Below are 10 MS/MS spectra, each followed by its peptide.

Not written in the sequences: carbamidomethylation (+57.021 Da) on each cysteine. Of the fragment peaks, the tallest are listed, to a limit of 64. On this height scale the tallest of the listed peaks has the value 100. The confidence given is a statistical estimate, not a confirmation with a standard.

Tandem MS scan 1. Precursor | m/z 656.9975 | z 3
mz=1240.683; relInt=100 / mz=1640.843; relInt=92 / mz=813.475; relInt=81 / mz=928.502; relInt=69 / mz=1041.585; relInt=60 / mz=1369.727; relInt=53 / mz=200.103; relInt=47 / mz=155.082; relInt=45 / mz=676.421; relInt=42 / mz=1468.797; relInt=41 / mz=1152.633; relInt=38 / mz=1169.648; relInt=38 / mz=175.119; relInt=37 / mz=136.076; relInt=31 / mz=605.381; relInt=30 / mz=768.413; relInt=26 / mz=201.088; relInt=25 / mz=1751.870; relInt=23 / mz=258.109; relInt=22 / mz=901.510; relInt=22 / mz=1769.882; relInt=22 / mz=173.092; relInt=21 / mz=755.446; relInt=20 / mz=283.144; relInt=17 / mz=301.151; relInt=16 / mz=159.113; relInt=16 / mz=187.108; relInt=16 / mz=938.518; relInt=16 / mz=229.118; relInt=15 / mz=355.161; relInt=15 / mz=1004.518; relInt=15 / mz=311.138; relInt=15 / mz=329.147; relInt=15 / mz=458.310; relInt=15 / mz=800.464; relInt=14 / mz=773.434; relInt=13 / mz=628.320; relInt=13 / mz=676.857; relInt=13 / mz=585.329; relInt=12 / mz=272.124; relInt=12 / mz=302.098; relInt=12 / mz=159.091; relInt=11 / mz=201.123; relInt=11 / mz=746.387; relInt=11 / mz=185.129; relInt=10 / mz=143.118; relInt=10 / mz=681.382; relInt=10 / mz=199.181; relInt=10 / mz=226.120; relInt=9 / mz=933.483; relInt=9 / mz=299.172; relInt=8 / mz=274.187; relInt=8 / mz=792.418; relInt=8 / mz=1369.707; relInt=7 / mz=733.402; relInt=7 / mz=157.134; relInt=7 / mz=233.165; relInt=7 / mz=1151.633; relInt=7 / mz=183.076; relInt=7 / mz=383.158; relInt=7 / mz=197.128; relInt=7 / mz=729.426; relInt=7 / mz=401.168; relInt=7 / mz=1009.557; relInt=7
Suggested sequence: AGAEGDVEAQLDHAFAIVR 99%
Ion assignments: y1 (175.119), y2 (274.187), y4 (458.310), y5 (605.381), y6 (676.421), y7 (813.475), y8 (928.502), y9 (1041.585), y10 (1169.648), y10²⁺ (585.329), y11 (1240.683), y12 (1369.727), y13 (1468.797), y14²⁺ (792.418), y15 (1640.843), y16 (1769.882), b3 (200.103), b4 (329.147), y10-H2O (1151.633), y12-NH3²⁺ (676.857), y16-H2O (1751.870), b4-H2O (311.138), a4 (301.151), int. AI-CO (157.134), int. AE-CO (173.092), int. AE-H2O (183.076), int. AI (185.129), int. AE (201.088), int. VE-CO (201.123), int. VE (229.118), int. GAE (258.109), int. GDV (272.124), int. EGD (302.098), int. EGDV (401.168)

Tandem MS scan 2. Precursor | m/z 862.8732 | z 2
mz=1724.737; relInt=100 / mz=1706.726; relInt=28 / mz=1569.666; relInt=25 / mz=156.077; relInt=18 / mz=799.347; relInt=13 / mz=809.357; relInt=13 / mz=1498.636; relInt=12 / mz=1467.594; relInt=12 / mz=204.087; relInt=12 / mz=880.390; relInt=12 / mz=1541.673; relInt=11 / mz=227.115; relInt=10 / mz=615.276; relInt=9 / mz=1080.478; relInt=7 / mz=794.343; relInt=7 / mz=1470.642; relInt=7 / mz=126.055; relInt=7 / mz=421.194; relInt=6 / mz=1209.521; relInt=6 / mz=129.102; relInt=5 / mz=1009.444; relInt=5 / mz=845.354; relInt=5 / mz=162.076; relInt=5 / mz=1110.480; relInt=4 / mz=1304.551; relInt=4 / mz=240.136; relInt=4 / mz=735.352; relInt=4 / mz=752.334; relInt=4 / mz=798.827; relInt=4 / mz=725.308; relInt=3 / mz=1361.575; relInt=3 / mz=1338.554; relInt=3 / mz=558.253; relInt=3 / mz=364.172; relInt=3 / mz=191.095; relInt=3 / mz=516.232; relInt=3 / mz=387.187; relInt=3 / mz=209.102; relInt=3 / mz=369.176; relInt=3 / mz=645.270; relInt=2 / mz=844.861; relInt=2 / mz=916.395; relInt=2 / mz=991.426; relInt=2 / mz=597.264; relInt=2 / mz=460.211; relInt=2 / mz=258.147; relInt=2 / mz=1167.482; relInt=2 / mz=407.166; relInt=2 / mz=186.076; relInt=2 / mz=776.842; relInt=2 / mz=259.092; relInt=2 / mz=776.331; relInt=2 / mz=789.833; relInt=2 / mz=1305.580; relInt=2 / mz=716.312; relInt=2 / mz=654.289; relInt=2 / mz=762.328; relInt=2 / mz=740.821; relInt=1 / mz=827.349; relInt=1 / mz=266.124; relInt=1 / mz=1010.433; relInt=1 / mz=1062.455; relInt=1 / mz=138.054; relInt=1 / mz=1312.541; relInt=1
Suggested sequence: KEEEEAEAGHGHGHAH 99%
Ion assignments: y1 (156.077), y2 (227.115), y3 (364.172), y4 (421.194), y5 (558.253), y6 (615.276), y7 (752.334), y8 (809.357), y9 (880.390), y10 (1009.444), y11 (1080.478), y12 (1209.521), y13 (1338.554), y14 (1467.594), y15²⁺ (798.827), b2 (258.147), b3 (387.187), b4 (516.232), b5 (645.270), b6 (716.312), b7 (845.354), b8 (916.395), b10 (1110.480), b11 (1167.482), b12 (1304.551), b13 (1361.575), b14 (1498.636), b15 (1569.666), y2-H2O (209.102), y10-H2O (991.426), y11-H2O (1062.455), y14-H2O²⁺ (725.308), y15-H2O²⁺ (789.833), b2-H2O (240.136), b3-H2O (369.176), b7-H2O (827.349), b14-H2O²⁺ (740.821), b15-H2O²⁺ (776.331), a14 (1470.642), a15 (1541.673), precursor (1724.737), int. EE (259.092), int. AGH (266.124)

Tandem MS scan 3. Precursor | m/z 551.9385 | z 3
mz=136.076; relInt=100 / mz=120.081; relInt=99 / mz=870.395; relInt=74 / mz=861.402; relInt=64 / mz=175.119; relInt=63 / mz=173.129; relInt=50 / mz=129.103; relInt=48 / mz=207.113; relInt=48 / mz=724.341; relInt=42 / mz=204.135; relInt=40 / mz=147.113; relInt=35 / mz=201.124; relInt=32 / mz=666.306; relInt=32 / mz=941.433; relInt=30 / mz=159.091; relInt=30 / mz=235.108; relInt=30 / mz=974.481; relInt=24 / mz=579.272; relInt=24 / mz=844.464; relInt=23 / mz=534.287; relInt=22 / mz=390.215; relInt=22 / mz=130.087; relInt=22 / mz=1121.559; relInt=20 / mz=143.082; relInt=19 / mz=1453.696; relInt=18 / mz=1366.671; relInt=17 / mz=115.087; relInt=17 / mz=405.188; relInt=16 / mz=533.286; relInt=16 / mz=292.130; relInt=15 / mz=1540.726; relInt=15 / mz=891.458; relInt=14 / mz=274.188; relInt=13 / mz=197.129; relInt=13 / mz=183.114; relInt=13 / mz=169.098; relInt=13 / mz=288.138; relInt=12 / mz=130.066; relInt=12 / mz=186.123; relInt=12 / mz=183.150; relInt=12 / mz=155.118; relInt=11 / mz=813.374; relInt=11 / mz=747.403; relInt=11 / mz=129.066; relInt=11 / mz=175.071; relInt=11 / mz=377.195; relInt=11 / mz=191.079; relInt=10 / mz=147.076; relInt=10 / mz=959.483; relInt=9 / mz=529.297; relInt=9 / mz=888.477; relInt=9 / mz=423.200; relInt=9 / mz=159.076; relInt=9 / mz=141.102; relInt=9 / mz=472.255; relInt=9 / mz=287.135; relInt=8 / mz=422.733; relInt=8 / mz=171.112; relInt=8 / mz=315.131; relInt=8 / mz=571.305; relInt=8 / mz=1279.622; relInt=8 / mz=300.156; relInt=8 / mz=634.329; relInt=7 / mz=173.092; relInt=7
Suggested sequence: LSSSGTFLHGNYWGK 99%
Ion assignments: y1 (147.113), y2 (204.135), y3 (390.215), y6 (724.341), y7 (861.402), y8 (974.481), y9 (1121.559), y11 (1279.622), y12 (1366.671), y13 (1453.696), y14 (1540.726), b2 (201.124), y1-H2O (129.103), y1-NH3 (130.087), y2-H2O (186.123), b2-H2O (183.114), a2 (173.129), int. SS-CO (147.076), int. GT (159.076), int. SS (175.071), imm. F (120.081), imm. Y (136.076), imm. W (159.091)

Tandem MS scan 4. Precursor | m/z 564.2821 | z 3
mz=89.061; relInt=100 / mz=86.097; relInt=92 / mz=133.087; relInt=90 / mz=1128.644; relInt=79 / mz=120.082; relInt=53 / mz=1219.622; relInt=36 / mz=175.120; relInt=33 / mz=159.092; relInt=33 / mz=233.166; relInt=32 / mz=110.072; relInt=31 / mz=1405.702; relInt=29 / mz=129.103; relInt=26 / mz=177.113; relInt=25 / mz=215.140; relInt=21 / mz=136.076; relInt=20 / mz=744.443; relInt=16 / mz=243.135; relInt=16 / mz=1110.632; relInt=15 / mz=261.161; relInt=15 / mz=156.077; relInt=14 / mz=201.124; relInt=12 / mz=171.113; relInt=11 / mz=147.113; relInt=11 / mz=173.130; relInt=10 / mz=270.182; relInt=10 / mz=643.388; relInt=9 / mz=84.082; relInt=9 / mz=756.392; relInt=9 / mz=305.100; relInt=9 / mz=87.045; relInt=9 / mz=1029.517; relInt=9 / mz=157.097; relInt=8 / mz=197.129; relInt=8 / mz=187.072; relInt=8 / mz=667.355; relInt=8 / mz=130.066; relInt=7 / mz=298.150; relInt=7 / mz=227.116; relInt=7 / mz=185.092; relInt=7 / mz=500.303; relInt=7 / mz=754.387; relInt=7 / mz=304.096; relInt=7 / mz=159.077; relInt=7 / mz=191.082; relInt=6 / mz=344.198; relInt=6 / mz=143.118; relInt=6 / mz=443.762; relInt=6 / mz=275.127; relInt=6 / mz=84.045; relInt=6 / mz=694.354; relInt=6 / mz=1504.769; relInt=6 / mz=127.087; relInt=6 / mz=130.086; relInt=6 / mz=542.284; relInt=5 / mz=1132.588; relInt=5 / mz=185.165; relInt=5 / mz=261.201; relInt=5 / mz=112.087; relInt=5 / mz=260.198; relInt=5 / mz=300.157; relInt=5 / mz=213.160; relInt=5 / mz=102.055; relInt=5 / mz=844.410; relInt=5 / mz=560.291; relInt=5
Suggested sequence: ADVWSATSWNELRR 90%
Ion assignments: y1 (175.120), y5²⁺ (344.198), y9 (1132.588), y10 (1219.622), y11 (1405.702), y12 (1504.769), b2 (187.072), y11-H2O²⁺ (694.354), a2 (159.077), imm. E-H2O (84.045), imm. L/I (86.097), imm. E (102.055), imm. R-NH3 (112.087), imm. W (159.092)

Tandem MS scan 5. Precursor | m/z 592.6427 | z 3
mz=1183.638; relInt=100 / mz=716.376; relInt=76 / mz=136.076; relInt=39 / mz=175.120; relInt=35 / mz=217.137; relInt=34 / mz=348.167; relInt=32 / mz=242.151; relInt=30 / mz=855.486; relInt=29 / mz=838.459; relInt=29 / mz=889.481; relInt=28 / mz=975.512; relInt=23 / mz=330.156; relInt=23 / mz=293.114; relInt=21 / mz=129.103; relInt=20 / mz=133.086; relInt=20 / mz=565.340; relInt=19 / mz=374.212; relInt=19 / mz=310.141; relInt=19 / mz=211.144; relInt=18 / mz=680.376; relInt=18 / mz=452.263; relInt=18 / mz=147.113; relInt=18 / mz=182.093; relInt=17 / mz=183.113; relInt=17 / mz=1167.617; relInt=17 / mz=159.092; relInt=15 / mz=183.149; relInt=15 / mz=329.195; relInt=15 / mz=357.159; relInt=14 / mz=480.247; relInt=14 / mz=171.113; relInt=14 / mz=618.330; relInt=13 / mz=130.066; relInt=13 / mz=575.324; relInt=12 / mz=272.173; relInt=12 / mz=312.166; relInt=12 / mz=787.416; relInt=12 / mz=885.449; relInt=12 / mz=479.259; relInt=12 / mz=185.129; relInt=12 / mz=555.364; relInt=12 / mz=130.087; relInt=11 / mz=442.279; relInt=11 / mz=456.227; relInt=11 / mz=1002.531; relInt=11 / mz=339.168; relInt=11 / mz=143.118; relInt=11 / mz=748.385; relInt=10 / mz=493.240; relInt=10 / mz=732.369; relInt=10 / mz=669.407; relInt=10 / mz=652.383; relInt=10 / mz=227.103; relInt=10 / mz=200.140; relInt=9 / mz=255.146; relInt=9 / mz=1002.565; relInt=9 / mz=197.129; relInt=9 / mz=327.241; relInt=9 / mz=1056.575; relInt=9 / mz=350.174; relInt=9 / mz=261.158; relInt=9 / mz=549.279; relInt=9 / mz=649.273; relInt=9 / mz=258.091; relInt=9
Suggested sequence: MLPLYVGSQAPCVVNK 90%
Ion assignments: y1 (147.113), y2 (261.158), y6 (716.376), y7 (787.416), b5 (618.330), y1-H2O (129.103), y1-NH3 (130.087), y9-NH3²⁺ (493.240), a2 (217.137), imm. Y (136.076)

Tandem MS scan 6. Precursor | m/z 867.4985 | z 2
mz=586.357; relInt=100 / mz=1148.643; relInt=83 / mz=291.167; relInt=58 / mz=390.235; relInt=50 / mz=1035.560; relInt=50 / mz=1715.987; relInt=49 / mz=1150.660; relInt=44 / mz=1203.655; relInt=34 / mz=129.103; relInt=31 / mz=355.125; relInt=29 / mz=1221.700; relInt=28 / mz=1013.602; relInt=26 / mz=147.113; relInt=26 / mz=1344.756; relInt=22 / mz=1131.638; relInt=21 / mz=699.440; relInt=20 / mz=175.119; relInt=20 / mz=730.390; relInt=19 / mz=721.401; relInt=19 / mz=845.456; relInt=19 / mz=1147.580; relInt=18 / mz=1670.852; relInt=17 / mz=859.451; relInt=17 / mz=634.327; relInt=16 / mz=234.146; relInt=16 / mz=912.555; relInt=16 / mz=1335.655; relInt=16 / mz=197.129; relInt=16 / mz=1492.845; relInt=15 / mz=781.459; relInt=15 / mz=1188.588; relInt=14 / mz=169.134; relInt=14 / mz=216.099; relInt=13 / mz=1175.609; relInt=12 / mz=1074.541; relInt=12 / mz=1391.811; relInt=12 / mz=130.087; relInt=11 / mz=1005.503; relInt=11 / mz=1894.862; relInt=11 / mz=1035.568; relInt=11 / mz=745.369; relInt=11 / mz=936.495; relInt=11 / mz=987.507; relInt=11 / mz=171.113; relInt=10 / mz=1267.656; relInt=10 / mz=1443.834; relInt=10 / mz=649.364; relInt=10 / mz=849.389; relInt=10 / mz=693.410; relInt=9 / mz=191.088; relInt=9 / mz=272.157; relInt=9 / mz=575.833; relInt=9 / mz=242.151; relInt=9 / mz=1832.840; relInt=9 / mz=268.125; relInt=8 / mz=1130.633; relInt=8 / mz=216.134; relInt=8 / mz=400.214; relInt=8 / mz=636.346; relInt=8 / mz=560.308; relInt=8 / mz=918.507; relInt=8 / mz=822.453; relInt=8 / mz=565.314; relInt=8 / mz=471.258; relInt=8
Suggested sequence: LGATGLAHTNVLPVVGSK 99%
Ion assignments: y1 (147.113), y2 (234.146), y3 (291.167), y4 (390.235), y6 (586.357), y7 (699.440), y9 (912.555), y10 (1013.602), y11 (1150.660), y11²⁺ (575.833), y12 (1221.700), y14 (1391.811), y15 (1492.845), b2 (171.113), b3 (242.151), b8 (721.401), b9 (822.453), b10 (936.495), b11 (1035.560), b12 (1148.643), b14 (1344.756), b15 (1443.834), y1-H2O (129.103), y1-NH3 (130.087), y2-H2O (216.134), b12-H2O (1130.633), a8 (693.410), int. PV-CO (169.134), int. PV (197.129), int. TN (216.099)

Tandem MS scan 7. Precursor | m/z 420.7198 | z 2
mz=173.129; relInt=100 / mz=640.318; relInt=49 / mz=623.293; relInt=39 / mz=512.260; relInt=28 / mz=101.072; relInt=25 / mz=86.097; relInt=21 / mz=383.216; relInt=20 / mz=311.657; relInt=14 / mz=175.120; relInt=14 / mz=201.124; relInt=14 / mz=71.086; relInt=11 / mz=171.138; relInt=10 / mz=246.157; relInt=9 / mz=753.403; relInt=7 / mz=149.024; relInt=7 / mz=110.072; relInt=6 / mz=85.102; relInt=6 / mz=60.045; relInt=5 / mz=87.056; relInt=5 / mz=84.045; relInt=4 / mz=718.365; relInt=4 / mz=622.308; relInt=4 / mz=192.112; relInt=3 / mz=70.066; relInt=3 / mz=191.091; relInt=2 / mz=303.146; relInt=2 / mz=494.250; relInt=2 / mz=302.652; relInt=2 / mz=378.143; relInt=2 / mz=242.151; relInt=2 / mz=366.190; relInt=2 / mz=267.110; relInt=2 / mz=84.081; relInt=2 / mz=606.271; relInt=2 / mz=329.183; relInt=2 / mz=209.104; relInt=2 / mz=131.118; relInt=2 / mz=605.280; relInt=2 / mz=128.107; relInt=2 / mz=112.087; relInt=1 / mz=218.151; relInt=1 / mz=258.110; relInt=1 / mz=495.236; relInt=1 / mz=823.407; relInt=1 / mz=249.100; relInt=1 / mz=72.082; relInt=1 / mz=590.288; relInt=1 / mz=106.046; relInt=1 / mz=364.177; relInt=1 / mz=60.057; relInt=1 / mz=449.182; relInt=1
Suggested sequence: SLQEHAR 99%
Ion assignments: y1 (175.120), y2 (246.157), y3 (383.216), y4 (512.260), y5 (640.318), y6 (753.403), b2 (201.124), b3 (329.183), y3-NH3 (366.190), y4-H2O (494.250), y4-NH3 (495.236), y5-H2O (622.308), y5-NH3 (623.293), y5-H2O²⁺ (311.657), a1 (60.045), a2 (173.129), int. HA (209.104), int. LQ (242.151), int. EH-H2O (249.100), int. QE (258.110), int. EH (267.110), imm. E-H2O (84.045), imm. L/I (86.097), imm. Q (101.072), imm. H (110.072), imm. R-NH3 (112.087)

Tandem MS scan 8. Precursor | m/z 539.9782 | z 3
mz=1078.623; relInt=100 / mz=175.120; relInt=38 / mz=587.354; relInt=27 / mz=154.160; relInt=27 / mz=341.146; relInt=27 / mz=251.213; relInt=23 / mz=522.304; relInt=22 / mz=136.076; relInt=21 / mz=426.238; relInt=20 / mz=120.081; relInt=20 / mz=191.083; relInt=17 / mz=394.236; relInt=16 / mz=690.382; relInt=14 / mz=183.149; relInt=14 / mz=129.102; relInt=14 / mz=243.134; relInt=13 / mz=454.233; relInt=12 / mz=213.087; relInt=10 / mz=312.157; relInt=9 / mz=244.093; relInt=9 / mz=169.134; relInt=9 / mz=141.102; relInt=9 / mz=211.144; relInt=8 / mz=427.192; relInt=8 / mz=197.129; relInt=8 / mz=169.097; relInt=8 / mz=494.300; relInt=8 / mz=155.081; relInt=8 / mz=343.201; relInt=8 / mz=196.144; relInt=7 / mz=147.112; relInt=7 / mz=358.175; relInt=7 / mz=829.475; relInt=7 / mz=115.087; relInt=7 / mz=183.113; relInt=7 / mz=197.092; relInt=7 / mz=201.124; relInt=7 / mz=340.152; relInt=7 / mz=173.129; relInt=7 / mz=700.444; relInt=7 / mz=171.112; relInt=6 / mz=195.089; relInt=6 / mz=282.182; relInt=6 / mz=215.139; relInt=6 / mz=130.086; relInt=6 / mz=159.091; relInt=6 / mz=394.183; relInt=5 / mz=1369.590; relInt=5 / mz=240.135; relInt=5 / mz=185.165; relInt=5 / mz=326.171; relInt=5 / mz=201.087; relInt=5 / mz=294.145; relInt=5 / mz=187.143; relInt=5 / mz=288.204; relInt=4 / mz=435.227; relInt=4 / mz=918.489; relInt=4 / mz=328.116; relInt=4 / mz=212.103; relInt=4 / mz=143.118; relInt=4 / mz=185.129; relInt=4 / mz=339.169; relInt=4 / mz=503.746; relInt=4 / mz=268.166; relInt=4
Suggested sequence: KYEGLVVEIGLLER 90%
Ion assignments: y1 (175.120), y5 (587.354), y6 (700.444), y7 (829.475), b6 (690.382), b8 (918.489), imm. Y (136.076)

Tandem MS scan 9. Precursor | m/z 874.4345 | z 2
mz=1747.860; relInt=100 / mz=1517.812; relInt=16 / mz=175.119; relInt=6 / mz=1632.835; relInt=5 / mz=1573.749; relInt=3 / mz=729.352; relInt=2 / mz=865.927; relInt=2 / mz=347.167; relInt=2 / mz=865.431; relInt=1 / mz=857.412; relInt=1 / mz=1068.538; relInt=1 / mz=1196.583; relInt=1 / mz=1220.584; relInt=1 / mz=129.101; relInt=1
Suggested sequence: DDAFTITVRPGVEGDR 90%
Ion assignments: y1 (175.119), y3 (347.167), y7 (729.352), y14 (1517.812), y15 (1632.835), b15 (1573.749), y10-NH3 (1068.538), precursor-H2O²⁺ (865.431), precursor-NH3²⁺ (865.927), precursor (1747.860)

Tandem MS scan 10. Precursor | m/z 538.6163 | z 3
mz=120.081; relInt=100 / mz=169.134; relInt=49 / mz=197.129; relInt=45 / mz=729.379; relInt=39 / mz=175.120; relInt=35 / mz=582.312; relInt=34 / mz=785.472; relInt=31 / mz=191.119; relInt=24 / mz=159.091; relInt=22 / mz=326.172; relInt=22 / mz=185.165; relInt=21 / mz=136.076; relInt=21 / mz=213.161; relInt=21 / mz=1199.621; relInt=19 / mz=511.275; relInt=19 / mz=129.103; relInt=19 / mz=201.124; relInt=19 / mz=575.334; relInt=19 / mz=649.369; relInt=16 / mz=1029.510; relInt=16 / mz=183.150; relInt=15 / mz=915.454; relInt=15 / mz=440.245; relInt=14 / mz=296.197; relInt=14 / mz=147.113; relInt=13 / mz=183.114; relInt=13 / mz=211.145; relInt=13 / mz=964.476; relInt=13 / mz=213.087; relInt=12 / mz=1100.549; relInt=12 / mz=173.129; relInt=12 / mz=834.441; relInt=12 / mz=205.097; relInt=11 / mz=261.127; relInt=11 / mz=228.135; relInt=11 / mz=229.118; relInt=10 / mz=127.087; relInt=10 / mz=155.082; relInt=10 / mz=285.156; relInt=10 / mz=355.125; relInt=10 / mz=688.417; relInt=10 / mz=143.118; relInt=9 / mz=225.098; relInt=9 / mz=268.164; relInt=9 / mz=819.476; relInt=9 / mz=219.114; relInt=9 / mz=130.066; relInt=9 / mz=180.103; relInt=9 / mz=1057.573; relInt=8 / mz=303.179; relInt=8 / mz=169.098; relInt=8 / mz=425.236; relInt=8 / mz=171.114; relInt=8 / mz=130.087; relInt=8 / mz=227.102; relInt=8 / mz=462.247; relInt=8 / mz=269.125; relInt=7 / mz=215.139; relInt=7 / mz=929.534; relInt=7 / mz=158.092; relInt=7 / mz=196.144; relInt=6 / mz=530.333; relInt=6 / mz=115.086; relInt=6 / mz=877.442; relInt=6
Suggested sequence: FAPVVANWFAAHAGR 99%
Ion assignments: y1 (175.120), y3 (303.179), y4 (440.245), y5 (511.275), y6 (582.312), y7 (729.379), y8 (915.454), y9 (1029.510), y10 (1100.549), y11 (1199.621), b2 (219.114), y1-NH3 (158.092), a2 (191.119), int. VAN (285.156), int. PVV (296.197), imm. F (120.081), imm. W (159.091)

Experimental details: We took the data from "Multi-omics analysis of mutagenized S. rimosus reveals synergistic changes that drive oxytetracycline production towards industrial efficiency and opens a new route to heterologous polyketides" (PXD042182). Sample source (organism): Streptomyces rimosus subsp. rimosus. Peptides were produced with trypsin as the protease. MS/MS acquired on Q Exactive HF. Fragment peaks have been charge-reduced to 1+ wherever their charge could be determined.